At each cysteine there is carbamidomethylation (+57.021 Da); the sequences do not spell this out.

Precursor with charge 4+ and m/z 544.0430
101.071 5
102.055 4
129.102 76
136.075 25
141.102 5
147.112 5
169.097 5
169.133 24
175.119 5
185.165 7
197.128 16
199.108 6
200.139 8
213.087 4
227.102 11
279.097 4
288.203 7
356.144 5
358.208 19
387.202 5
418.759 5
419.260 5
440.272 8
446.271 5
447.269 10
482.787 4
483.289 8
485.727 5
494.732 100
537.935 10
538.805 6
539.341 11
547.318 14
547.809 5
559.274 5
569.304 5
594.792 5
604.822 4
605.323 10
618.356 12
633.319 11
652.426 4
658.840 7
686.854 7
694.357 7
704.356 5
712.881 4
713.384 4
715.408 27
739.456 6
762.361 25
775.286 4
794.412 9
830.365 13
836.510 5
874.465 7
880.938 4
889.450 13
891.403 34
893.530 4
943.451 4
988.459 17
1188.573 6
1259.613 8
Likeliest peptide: AKPVW[+3.9949]YAGRDPAAAPATGNKK, probable
Mods: oxidation to kynurenine on W5 | Calculated mass: 2172.1440 Da | Share of listed intensity explained: 35% | Precursor neutral mass: 2172.143 Da
Identified fragments: {"y(1)-H2O+": 129.102, "imm(Y)": 136.075, "y(1)+": 147.112, "b(2)+": 200.139, "y(7)++": 358.208, "int. PVW[+3.9949]": 387.202, "y(4)+": 446.271, "y(5)+": 547.318, "b(5)-NH3+": 569.304, "y(6)+": 618.356, "b(12)++": 658.840, "b(13)++": 694.357, "y(15)++": 712.881, "y(15)++ M+1": 713.384, "y(7)+": 715.408, "y(16)++": 794.412, "y(17)-NH3++": 880.938, "y(17)++": 889.450}

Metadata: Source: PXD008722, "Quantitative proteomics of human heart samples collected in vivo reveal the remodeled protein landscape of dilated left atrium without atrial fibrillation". The material is from Homo sapiens. The sample: material: right atrium biopsy; clinical group: mitral valve regurgitation; fraction: 4. Proteolysis: trypsin. The measurements used Q Exactive as the mass spectrometer and HCD for fragmentation.